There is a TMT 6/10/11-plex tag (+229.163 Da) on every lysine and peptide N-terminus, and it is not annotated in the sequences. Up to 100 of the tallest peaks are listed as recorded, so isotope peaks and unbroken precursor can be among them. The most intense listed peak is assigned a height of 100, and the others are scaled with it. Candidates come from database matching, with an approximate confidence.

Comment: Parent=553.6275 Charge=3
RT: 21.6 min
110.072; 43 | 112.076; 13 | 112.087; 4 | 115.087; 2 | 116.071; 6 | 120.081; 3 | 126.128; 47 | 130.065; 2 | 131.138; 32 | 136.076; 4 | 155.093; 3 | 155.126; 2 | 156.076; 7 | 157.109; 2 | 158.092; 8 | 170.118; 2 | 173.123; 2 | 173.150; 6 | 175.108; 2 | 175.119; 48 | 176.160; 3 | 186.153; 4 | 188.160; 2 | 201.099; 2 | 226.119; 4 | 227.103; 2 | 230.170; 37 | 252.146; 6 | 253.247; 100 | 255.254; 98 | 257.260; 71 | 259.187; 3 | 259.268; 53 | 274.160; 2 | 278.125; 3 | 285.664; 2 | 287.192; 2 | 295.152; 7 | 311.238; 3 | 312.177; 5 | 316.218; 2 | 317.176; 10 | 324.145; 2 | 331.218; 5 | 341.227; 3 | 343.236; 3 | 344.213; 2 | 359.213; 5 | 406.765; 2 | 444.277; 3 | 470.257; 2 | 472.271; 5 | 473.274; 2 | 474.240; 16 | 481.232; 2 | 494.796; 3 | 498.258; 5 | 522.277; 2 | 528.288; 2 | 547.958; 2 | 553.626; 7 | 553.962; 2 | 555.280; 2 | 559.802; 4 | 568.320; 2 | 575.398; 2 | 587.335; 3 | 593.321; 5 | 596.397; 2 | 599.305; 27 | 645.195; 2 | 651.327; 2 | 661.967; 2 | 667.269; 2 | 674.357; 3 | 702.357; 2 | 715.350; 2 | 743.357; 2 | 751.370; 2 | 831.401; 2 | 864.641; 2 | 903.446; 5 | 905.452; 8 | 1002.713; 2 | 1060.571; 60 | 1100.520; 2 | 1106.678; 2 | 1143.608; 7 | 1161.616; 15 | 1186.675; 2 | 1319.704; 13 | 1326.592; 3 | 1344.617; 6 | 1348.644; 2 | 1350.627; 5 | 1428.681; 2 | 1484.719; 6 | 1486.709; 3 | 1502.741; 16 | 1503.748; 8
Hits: {"EDKNDTWHR": 0.99}
Formula: C66[13C]8H113N19[15N]2O22
Matched intensity: 41%
Bonds covered: 6 of 8
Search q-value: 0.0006
Order taken from the database: K3-D5
Fragment matches: 110.072 -> imm(H) | 112.087 -> imm(R-NH3) | 126.128 -> tag reporter | 131.138 -> tag reporter | 157.109 -> y(1)-H2O | 158.092 -> y(1)-NH3 | 175.119 -> y(1) | 230.170 -> cleaved tag | 295.152 -> y(2)-NH3 | 312.177 -> y(2) | 331.218 -> a(1) | 359.213 -> b(1) | 474.240 -> b(2) | 481.232 -> y(3)-NH3 | 498.258 -> y(3) | 522.277 -> b(5)-NH3²⁺ | 553.626 -> p³⁺ | 553.962 -> p³⁺+i | 587.335 -> int(DKN) | 593.321 -> y(7)²⁺ | 599.305 -> y(4) | 674.357 -> b(7)²⁺ | 702.357 -> int(DKND) | 1060.571 -> b(5) | 1143.608 -> b(6)-H2O | 1161.616 -> b(6)

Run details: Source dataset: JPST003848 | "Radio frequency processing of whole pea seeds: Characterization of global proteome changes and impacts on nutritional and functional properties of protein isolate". This one is from Lathyrus oleraceus subsp. oleraceus. Sample conditions: material: seed protein isolate. Protein digestion was performed with trypsin. MS used: Q Exactive.